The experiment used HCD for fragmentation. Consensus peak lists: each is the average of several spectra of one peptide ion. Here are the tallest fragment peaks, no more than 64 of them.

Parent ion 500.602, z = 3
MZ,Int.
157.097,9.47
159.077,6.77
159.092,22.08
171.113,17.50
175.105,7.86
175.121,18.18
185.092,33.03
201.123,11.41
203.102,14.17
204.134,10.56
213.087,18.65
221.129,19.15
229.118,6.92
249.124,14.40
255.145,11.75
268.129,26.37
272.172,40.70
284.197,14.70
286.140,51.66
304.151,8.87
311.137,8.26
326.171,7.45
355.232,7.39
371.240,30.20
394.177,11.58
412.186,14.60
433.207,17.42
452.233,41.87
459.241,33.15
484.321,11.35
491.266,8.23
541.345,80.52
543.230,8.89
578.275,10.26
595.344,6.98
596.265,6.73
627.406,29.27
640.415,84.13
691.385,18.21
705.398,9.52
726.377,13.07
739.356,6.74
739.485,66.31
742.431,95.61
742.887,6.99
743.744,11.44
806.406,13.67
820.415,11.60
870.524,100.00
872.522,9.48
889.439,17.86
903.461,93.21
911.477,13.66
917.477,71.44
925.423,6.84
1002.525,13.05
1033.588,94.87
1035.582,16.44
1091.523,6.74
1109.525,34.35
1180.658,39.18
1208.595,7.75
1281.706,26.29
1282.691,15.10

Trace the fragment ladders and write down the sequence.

Charge 3+ and m/z 500.602 put the neutral mass of the precursor at 1498.784 Da.

Here is the y series, read from the C-terminus and starting from water plus a proton (19.018):
y1 175.121: +156.103 = R
y2 272.172: +97.051 = P
y3 371.240: +99.068 = V
y4 484.321: +113.081 = L/I
y5 541.345: +57.024 = G
y6 640.415: +99.070 = V
y7 739.485: +99.070 = V
End of the y ladder to MH+: 760.31 = an unassigned stretch

b series, read from the N-terminus, beginning at a proton (1.007):
b2 203.102: +202.095 = a gap that may be A + M, or C + V, or T + T (this step gives no order)
b3 304.151: +101.049 = T

From b 304.151, y 739.485 and the neutral mass: 457.16 = an unassigned stretch

Sequence with mass gaps: [gap 202.095]T[gap 457.16]VVGLVPR. Mass does not tell L from I, so L stands for either.

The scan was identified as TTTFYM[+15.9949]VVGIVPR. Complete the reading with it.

202.095 = TT (calculated 202.095)
457.16 = FYM[+15.9949] (calculated 457.167)
Its calculated mass is 1498.785 Da, and the precursor gives 1498.784.

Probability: 0.99
Ion assignments: a2 (175.105) | y1 (175.121) | b2-H2O (185.092) | b2 (203.102) | y2-NH3 (255.145) | y2 (272.172) | b3-H2O (286.140) | b3 (304.151) | y3 (371.240) | int TFY-H2O (394.177) | int TFY (412.186) | b4-H2O (433.207) | y4 (484.321) | y5 (541.345) | b5-H2O (596.265) | y6 (640.415) | y7 (739.485)